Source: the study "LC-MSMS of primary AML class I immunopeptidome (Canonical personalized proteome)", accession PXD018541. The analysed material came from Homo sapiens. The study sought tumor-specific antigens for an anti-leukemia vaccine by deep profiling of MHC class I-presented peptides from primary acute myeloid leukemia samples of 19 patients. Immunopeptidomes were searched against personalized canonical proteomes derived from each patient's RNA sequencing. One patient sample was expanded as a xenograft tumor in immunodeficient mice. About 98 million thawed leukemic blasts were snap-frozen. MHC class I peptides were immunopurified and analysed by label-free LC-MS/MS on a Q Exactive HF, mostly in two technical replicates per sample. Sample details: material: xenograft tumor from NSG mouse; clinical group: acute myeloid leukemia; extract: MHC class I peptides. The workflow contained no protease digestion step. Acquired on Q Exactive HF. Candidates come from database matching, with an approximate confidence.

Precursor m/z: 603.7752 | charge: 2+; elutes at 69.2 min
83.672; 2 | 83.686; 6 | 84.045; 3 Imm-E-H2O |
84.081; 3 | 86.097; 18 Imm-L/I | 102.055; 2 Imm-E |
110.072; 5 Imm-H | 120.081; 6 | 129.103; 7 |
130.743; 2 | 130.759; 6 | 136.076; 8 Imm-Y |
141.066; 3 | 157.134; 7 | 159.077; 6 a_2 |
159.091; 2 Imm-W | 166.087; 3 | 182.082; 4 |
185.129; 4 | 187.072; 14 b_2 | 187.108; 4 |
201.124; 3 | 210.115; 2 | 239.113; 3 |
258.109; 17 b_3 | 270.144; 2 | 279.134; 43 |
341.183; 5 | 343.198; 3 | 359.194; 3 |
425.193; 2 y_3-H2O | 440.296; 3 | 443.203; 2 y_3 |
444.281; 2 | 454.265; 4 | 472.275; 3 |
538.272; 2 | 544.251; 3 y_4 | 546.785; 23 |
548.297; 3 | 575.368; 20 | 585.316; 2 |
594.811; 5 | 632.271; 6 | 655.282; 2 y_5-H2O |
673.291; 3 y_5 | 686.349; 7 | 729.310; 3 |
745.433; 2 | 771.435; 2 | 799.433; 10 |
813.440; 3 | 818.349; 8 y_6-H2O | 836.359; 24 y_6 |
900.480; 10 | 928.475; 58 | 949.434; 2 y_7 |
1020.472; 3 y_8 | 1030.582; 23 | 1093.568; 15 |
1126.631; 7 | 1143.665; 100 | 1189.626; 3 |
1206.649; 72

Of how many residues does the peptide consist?
10 residues long.

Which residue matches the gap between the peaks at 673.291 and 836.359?
Between the peaks lies a gap of 163.068, matching tyrosine (Y), for which the residue mass is 163.063.

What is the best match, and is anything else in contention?
GEAIYETHTW
Confidence: firm, 99%
Other possibilities: -

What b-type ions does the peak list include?
b2 and b3.

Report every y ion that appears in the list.
y3, y4, y5, y6, y7 and y8.

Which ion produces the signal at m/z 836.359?
The m/z 836.359 peak is y_6, meaning the last 6 residues (YETHTW), charge 1+.

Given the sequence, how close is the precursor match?
Using the theoretical m/z of 603.7749, one obtains an error of +0.5 ppm.